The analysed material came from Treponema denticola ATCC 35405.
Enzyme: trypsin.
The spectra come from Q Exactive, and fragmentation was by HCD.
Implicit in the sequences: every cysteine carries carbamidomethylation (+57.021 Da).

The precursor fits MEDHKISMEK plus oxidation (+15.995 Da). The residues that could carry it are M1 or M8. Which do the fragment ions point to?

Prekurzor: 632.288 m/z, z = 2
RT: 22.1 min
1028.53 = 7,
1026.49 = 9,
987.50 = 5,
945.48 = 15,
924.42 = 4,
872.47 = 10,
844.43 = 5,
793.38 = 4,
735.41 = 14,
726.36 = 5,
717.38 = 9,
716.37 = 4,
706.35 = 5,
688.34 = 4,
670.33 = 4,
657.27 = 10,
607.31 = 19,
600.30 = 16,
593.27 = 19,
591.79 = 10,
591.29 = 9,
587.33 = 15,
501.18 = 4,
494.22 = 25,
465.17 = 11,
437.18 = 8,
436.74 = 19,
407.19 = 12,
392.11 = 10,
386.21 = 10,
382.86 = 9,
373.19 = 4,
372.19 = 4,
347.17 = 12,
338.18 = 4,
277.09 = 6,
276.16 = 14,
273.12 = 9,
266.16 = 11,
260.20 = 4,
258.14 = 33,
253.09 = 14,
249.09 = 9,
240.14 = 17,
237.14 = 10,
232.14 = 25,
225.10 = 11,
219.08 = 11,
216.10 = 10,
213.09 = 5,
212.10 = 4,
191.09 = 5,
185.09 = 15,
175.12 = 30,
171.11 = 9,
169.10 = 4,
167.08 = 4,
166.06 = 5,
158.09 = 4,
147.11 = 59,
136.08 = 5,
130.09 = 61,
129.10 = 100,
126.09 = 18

Looking at y7++ at 436.74, y4 at 494.22 and y5 at 607.31, the match is with M1, not with M8. M1 is the modified position, so the peptide reads M(ox)EDHKISMEK.

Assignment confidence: 99%
Fragment annotation: 129.10 = y1-H2O, 130.09 = y1-NH3, 147.11 = y1, 213.09 = b2-CH4SO, 249.09 = a2, 258.14 = y2-H2O, 276.16 = y2, 277.09 = b2, 392.11 = b3, 407.19 = y3, 436.74 = y7++, 465.17 = b4-CH4SO, 494.22 = y4, 593.27 = b5-CH4SO, 607.31 = y5, 657.27 = b5, 706.35 = b6-CH4SO, 735.41 = y6, 793.38 = b7-CH4SO, 872.47 = y7, 924.42 = b8-CH4SO, 987.50 = y8